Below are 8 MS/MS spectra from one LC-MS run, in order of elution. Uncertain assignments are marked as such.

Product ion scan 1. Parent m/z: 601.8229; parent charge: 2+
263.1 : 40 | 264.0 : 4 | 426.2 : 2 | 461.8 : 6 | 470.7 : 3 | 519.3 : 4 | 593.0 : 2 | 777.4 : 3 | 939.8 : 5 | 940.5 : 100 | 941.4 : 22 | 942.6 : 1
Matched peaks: y2 +PF 263.1; y3 +Y 426.2; b5 777.4; b6 +Y 940.5; b6 13C 941.4
Peptide call: (+304.21)-LGSNTYPF (0.80); else none of these (0.20)

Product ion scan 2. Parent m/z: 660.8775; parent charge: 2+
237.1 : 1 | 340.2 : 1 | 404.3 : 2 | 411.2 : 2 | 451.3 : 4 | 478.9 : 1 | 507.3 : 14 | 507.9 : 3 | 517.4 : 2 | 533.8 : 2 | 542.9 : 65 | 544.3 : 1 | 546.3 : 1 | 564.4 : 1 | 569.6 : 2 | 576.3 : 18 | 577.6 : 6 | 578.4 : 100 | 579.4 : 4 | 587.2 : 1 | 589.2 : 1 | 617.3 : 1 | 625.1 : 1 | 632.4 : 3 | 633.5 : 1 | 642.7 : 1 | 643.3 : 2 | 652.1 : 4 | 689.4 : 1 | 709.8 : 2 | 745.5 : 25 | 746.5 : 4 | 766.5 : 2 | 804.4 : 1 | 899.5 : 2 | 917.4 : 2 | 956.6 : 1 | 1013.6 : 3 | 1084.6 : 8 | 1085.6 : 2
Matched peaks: y2 +AF 237.1; y7 576.3; y10 +IDL 917.4; b3 +(+304.21)-VID 632.4; b4 +L 745.5; b7 +PGG 956.6; b8 +G 1013.6; b9 +A 1084.6; prec-18^2 652.1; b3 13C 633.5; b4 13C 746.5; b9 13C 1085.6
Peptide call: (+304.21)-VIDLPGGGAAF (0.99)

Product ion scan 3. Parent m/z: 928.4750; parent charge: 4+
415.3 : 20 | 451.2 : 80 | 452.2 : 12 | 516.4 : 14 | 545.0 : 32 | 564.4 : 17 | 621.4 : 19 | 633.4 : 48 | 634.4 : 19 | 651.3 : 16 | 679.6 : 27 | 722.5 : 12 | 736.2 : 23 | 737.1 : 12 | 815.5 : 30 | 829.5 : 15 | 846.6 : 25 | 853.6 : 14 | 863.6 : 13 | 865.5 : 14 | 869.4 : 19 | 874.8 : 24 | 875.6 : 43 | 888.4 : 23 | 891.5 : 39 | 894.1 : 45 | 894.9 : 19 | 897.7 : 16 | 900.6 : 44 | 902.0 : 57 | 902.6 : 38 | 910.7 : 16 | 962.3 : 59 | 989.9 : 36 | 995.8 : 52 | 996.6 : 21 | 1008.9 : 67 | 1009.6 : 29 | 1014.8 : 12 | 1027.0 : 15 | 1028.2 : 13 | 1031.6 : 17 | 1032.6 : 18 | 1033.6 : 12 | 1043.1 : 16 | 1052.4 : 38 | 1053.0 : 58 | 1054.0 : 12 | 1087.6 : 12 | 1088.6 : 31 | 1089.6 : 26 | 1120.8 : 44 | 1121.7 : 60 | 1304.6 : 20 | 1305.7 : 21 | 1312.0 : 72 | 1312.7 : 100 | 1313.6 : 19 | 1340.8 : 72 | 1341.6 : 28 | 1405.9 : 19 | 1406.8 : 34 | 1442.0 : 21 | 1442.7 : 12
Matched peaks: y20^2 1120.8; y24^2 1312.0; y25^3 +G 894.1; y26^2 +M 1405.9; b3 +(+304.21)-TVQ 633.4; b5 +PV 829.5; b6 +A 900.6; b7 +M 1031.6; b8 +G 1088.6; y9-18 1087.6; b3 13C 634.4; b8 13C 1089.6
Peptide call: (+304.21)-TVQPVAMGPDGLPVDASSVSNN(+0.98)YIQTLGRDFR as its M+1 isotope (0.30); else (+304.21)-TVQPVAMGPDGLPVDASSVSN(+0.98)NYIQTLGRDFR as its M+1 isotope (0.20); else (+304.21)-TVQPVAMGPDGLPVDASSVSNNYIQ(+0.98)TLGRDFR as its M+1 isotope (0.05); else none of these (0.45)

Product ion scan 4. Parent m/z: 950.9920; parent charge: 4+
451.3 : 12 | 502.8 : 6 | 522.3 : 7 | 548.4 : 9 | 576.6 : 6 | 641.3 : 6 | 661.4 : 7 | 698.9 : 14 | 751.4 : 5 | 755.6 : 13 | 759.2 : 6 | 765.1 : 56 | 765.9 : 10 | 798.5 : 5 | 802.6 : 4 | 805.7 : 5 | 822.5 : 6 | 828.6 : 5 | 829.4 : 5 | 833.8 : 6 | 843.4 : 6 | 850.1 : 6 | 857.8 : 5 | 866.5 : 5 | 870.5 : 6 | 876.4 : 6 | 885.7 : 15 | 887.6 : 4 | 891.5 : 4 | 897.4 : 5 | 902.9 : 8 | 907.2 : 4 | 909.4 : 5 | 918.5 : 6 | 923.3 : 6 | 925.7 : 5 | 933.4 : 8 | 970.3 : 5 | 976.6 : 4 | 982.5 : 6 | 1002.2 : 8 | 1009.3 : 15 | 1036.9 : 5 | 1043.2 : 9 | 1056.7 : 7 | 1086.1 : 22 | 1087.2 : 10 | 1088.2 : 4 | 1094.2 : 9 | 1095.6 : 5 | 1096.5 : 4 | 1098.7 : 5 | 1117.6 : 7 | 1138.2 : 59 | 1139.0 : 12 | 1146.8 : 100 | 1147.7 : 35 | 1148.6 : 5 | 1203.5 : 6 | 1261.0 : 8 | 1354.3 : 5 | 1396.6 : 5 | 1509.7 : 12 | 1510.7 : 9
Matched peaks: y1 +K(+304.21) 451.3; y2 +A 522.3; y4 +YL 798.5; y18^2 1146.8; y18^3 765.1; y20^2 +DL 1261.0; b3 +(+304.21)-WME 751.4; b4 +A 822.5; b5 +C(+57.02) 982.5; b6 +L 1095.6; b6^2 548.4; b9 +GED 1396.6; b10 +L 1509.7; b10^2 755.6; b17^2 1139.0; b6 13C 1096.5; b10 13C 1510.7
Peptide call: (+304.21)-WMEAC(+57.02)LGEDLPPTTELEEGLRN(+0.98)GVYLAK(+304.21) (0.35); else (+304.21)-WMEAC(+57.02)LGEDLPPTTELEEGLRNGVYLAK(+304.21) as its M+1 isotope (0.05); else none of these (0.60)

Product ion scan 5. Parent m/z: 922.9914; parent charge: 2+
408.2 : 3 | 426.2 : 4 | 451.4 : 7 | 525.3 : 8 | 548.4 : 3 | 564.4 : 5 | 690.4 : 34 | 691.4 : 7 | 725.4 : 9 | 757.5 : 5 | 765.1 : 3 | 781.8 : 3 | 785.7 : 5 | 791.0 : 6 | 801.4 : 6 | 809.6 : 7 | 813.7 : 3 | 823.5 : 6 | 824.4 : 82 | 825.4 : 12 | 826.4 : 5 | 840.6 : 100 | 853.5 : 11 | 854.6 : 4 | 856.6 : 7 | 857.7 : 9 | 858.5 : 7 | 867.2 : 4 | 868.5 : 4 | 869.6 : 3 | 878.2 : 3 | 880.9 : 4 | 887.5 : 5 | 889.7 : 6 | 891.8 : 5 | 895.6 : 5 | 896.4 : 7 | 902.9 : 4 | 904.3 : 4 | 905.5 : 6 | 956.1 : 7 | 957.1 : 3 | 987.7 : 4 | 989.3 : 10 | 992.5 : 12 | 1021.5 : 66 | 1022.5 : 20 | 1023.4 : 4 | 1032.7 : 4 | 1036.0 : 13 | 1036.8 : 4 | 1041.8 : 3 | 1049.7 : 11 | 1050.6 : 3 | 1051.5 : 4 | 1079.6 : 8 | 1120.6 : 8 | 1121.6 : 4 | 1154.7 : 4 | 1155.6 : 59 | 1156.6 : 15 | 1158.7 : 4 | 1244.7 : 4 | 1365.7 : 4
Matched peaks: y6 690.4; y7 +Y 853.5; y9 +PA 1021.5; y10 +V 1120.6; b2 +(+304.21)-YG 525.3; b4 +AE 725.4; b5 +V 824.4; b7 +PA 992.5; b8 +Y 1155.6; b10 +PL 1365.7; y6 13C 691.4; b5 13C 825.4; y7 13C 854.6; y9 13C 1022.5; y10 13C 1121.6; b8 13C 1156.6
Peptide call: (+304.21)-YGAEVPAYPLSQVF (0.90)

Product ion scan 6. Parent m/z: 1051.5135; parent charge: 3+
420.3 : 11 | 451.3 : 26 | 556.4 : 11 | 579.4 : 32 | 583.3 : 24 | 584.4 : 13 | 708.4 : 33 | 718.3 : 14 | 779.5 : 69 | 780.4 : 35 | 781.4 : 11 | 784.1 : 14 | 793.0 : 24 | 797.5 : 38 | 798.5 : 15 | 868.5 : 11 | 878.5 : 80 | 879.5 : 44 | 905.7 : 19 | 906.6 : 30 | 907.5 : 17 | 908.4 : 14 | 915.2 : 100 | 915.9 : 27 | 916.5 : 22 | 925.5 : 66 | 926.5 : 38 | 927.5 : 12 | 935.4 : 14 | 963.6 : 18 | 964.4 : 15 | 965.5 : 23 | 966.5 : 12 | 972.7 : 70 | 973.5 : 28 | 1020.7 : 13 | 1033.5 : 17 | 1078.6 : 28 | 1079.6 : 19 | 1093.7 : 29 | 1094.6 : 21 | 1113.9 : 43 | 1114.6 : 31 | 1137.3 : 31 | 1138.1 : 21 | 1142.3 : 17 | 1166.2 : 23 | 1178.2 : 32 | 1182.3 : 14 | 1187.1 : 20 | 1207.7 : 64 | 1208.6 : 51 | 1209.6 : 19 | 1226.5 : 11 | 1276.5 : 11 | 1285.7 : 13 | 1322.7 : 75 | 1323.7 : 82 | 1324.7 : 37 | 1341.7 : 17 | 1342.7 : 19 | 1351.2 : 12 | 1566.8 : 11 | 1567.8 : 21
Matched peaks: y1 +K(+304.21) 451.3; y8 1207.7; y11 +DNM 1567.8; y19^3 868.5; b1 +(+304.21)-D 420.3; b5 963.6; b10^2 793.0; b13^2 +DNM 972.7; b20^2 1351.2; b10-18 1566.8; b15-18^2 1078.6; a5 935.4; y8 13C 1208.6
Peptide call: (+304.21)-DEWDIPHIC(+57.02)NDNMQTFPPGEK(+304.21) as its M+1 isotope (0.50); else none of these (0.50)

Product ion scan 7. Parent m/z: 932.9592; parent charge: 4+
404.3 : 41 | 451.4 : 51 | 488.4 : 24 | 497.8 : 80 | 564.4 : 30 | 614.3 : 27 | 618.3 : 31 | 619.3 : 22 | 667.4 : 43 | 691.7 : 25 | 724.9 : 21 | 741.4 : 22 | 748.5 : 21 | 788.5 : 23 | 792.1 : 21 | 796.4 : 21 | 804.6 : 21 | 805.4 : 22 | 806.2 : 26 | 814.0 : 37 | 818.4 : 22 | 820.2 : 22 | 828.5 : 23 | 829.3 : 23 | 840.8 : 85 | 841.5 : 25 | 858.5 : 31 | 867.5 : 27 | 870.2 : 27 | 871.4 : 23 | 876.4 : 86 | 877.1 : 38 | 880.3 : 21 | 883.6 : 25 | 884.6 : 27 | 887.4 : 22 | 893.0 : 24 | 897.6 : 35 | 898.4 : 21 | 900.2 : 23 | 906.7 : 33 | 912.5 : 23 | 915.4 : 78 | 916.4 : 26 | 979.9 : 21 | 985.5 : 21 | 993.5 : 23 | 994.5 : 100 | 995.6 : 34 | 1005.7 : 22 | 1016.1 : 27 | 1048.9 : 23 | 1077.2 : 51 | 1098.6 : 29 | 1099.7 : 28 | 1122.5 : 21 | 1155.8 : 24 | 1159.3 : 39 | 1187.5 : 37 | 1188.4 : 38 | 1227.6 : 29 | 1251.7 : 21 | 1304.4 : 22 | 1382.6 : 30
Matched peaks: y1 +K(+304.21) 451.4; y3 +SE 667.4; y4 +E 796.4; y5 +T 897.6; y6 +P 994.5; y6^2 497.8; y7 +Q 1122.5; y13^2 906.7; y14^2 +F 979.9; y17^2 +PNF 1159.3; y18^2 +G 1187.5; y19^2 +Q 1251.7; b1 +(+304.21)-V 404.3; b3 +LT 618.3; b6 +C(+47.98)TD 985.5; b7 +L 1098.6; b8 +E 1227.6; b15^2 1016.1; b20^2 1304.4; b13-18^2 877.1; a4 741.4; y5 13C 898.4; y6 13C 995.6
Peptide call: (+304.21)-VLTC(+47.98)TDLEQGPNFFLDFENAQPTESEK(+304.21) (0.85); else none of these (0.15)

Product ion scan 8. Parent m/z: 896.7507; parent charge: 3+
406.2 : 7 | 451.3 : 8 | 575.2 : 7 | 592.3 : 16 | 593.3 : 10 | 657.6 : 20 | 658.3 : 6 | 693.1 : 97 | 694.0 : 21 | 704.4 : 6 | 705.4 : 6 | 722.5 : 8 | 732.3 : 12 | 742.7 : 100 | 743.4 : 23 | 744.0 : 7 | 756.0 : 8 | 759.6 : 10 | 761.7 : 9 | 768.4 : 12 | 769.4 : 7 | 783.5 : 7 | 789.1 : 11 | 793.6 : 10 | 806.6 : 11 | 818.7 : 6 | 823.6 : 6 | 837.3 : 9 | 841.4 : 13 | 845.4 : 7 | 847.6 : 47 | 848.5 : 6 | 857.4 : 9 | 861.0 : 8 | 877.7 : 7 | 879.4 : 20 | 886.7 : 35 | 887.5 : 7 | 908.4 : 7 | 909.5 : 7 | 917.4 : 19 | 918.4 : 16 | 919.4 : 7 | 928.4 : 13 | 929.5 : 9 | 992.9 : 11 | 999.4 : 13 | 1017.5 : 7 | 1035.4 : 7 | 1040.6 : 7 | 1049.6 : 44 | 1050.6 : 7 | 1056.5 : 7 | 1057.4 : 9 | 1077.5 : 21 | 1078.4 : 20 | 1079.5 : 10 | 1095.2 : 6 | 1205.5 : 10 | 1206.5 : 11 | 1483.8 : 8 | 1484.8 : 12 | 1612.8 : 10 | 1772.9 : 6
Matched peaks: y4 406.2; y6 +GE 592.3; y9 +PDI 917.4; y10 +C(+57.02) 1077.5; y11 +Q 1205.5; b4 722.5; b5 +W 908.4; b8^2 +FEE 657.6; b9^2 +A 693.1; b10 +V 1483.8; b10^2 742.7; b11^2 +Q 806.6; b12^2 +C(+57.02) 886.7; b14^2 +PD 992.9; y6-17 575.2; y14-18^2 744.0; b4-18 704.4; b12-18^2 877.7
Peptide call: (+304.21)-QFAAWFEEAVQC(+57.02)PDIGEANAM (0.90)

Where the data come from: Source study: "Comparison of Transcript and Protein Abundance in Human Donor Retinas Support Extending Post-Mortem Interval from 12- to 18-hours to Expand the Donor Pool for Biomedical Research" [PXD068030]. This sample is of Homo sapiens origin. The sample: material: retina (macular punch inferior to fovea); mixed in multiplex: post-mortem interval 12 h and 18 h, 7 donors; fraction: high pH fraction 26% acetonitrile. Digestion of the proteins employed trypsin. These are CID spectra acquired on Orbitrap Eclipse. Fragment m/z values are accurate only to about 0.5.